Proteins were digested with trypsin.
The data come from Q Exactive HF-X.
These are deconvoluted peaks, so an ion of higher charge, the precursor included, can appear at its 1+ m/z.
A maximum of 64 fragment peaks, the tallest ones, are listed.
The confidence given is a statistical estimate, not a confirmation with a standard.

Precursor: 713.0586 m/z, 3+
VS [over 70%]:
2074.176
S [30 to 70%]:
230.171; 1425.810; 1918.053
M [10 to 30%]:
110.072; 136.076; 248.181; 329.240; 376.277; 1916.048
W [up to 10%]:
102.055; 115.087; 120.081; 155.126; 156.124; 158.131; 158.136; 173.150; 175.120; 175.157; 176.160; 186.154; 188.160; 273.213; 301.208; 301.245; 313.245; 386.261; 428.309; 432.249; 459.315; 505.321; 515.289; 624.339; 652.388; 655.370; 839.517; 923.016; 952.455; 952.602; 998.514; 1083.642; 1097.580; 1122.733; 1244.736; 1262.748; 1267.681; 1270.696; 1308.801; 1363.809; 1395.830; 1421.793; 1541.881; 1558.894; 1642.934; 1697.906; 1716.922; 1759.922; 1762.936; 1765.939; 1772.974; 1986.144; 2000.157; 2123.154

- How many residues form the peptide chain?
  12 residues.

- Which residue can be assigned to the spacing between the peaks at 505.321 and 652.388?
  The match is phenylalanine (F): gap 147.067, residue mass 147.068.

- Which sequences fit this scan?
  [TMT6plex]-AMM[Oxidation]YSGELK[TMT6plex]FEK[TMT6plex]
Estimated probability: 95%

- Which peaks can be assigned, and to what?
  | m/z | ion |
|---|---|
| 230.171 | intact tag |
| 376.277 | y1 |
| 136.076 | imm Y |
| 301.208 | b1 |
| 120.081 | imm F |
| 652.388 | y3 |
| 273.213 | a1 |
| 505.321 | y2 |
| 1772.974 | y11-CH4SO |
| 432.249 | b2 |
| 102.055 | imm E |
| 1558.894 | y9 |
| 1122.733 | y5 |
| 1421.793 | b9-CH4SO |
| 1308.801 | y7 |
| 515.289 | b3-CH4SO |
| 1395.830 | y8 |
| 1541.881 | y9-NH3 |
| 1697.906 | b11-CH4SO |

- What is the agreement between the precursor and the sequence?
  The computed m/z is 713.0595; the error is therefore -1.3 ppm.

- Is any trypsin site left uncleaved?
  1, located after K9.

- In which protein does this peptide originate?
  Inosine-5'-monophosphate dehydrogenase 2 (IMPDH2, P12268), residues 481 to 492.

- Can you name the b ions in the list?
  b1 and b2.